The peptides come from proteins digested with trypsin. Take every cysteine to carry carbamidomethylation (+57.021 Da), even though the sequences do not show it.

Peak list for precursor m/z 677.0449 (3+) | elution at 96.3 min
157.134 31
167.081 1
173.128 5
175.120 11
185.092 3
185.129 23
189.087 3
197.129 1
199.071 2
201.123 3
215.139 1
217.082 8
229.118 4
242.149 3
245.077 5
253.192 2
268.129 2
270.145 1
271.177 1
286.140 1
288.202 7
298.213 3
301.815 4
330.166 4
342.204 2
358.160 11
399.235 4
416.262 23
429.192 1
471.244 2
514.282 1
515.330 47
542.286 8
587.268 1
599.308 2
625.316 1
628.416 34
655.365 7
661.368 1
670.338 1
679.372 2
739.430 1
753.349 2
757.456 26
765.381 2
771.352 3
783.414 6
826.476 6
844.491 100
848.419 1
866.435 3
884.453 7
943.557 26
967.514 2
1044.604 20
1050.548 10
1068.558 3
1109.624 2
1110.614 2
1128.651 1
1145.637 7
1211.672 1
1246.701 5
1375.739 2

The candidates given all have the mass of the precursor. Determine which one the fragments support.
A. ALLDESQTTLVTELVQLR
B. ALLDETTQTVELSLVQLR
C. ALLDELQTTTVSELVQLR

C. Matching b and y ions: 9 for A, 8 for B and 14 for C.

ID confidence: almost certain
Assignments: 175.12 is y1; 288.20 is y2; 416.26 is y3; 515.33 is y4; 628.42 is y5; 757.46 is y6; 844.49 is y7; 943.56 is y8; 1044.60 is y9; 1246.70 is y11; 185.13 is b2; 298.21 is b3; 542.29 is b5; 655.37 is b6; 271.18 is y2-NH3; 399.24 is y3-NH3; 826.48 is y7-H2O; 679.37 is y12-NH3 2+; 967.51 is b9-H2O; 1068.56 is b10-H2O; 157.13 is a2; 173.13 is int TV-CO; 189.09 is int SE-CO; 199.07 is int SE-H2O; 201.12 is int TV; 217.08 is int SE; 229.12 is int LD; 242.15 is int LQ; 245.08 is int DE; 330.17 is int SEL; 342.20 is int LLD; 358.16 is int LDE; 471.24 is int LLDE